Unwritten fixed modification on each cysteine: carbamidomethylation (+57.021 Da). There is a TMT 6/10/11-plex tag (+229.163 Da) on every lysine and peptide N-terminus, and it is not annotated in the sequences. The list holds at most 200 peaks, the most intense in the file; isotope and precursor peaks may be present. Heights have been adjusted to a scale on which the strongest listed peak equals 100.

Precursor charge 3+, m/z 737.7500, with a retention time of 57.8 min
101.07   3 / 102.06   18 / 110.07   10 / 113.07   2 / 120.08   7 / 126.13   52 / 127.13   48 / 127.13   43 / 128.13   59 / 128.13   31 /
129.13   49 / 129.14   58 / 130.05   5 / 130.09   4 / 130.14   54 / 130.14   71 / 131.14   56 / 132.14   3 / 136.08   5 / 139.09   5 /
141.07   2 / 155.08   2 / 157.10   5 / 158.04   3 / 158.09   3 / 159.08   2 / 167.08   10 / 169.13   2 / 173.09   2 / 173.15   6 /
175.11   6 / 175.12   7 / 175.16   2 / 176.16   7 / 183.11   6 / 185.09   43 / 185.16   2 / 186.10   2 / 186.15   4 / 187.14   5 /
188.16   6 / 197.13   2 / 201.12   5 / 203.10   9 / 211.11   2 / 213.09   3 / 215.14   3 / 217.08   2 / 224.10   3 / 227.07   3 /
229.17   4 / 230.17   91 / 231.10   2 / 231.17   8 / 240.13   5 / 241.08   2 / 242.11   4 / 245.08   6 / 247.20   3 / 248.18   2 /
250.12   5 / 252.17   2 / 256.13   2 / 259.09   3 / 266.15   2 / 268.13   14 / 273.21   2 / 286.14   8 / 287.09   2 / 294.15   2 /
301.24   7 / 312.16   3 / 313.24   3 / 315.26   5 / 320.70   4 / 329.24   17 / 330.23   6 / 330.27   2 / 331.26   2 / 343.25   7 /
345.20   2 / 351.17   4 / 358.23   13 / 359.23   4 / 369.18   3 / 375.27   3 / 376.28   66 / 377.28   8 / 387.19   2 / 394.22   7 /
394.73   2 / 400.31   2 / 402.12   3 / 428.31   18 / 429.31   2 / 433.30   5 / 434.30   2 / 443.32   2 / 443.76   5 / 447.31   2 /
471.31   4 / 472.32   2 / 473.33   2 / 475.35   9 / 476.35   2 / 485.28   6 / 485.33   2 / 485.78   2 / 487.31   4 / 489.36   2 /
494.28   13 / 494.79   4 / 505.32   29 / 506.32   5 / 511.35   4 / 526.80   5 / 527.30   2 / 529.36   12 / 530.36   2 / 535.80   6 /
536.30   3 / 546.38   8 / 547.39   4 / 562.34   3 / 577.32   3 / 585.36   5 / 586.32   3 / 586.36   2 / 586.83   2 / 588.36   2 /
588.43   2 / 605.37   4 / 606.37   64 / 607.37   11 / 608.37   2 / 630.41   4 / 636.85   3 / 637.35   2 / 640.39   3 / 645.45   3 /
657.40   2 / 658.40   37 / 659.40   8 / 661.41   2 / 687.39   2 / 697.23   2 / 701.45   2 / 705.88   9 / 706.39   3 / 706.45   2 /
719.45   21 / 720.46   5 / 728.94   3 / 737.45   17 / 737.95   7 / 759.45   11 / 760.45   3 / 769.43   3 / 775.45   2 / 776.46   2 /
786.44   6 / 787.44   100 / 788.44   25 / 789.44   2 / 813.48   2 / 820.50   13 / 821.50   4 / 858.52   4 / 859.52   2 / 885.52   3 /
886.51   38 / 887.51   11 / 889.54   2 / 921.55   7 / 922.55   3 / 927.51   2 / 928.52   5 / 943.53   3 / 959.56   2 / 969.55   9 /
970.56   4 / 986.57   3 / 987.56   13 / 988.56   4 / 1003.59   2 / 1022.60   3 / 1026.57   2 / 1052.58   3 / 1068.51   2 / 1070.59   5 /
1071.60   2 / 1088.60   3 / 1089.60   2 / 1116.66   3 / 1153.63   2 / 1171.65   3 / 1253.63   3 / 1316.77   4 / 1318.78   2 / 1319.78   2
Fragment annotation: 376.28: y1 +K; 505.32: y2 +E; 606.37: y3 +T; 719.45: y4 +I; 820.50: y5 +T; 921.55: y6 +T; 1022.60: y7 +T; 329.24: b1 +V; 428.31: b2 +V; 529.36: b3 +T; 658.40: b4 +E; 787.44: b5 +E; 886.51: b6 +V; 987.56: b7 +T; 1088.60: b8 +T; 487.31: y2-H2O; 588.36: y3-H2O; 511.35: b3-H2O; 640.39: b4-H2O; 769.43: b5-H2O; 969.55: b7-H2O; 1070.59: b8-H2O; 1171.65: b9-H2O; 301.24: a1; 400.31: a2; 630.41: a4; 759.45: a5; 858.52: a6; 959.56: a7; 175.11: internal TT-CO; 183.11: internal VT-H2O; 185.09: internal TT-H2O; 187.14: internal TI-CO; 197.13: internal TI-H2O; 201.12: internal VT; 203.10: internal TT; 213.09: internal TE-H2O; 215.14: internal TI; 231.10: internal TE; 241.08: internal EE-H2O; 259.09: internal EE; 102.06: E immonium; 230.17: intact tag; 126.13: reporter; 127.13: reporter; 127.13: reporter; 128.13: reporter; 128.13: reporter; 129.13: reporter; 129.14: reporter; 130.14: reporter; 130.14: reporter; 131.14: reporter; 132.14: reporter 13C; 186.10: internal TT-H2O 13C; 231.17: intact tag 13C; 377.28: y1 13C; 429.31: b2 13C; 506.32: y2 13C; 530.36: b3 13C; 607.37: y3 13C; 608.37: y3 13C2; 659.40: b4 13C; 720.46: y4 13C; 760.45: a5 13C; 788.44: b5 13C; 821.50: y5 13C; 859.52: a6 13C; 887.51: b6 13C; 922.55: y6 13C; 970.56: b7-H2O 13C; 988.56: b7 13C; 1071.60: b8-H2O 13C
Best hit: VVTEEVTTTTTTITEK
ID confidence: 0.90
Alternatives: n/a
Modifications: only the fixed ones
Elemental formula: C90[13C]8H169N19[15N]2O35
Calculated mass: 2210.2299 Da
Error: -0.8 ppm
Matched intensity: 74%
Measured neutral mass: 2210.228 Da

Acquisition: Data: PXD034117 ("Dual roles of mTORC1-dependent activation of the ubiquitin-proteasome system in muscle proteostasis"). Sample origin: Mus musculus. Sample conditions: material: skeletal muscle. Cleavage enzyme: trypsin. Mass spectrometer: Q Exactive HF.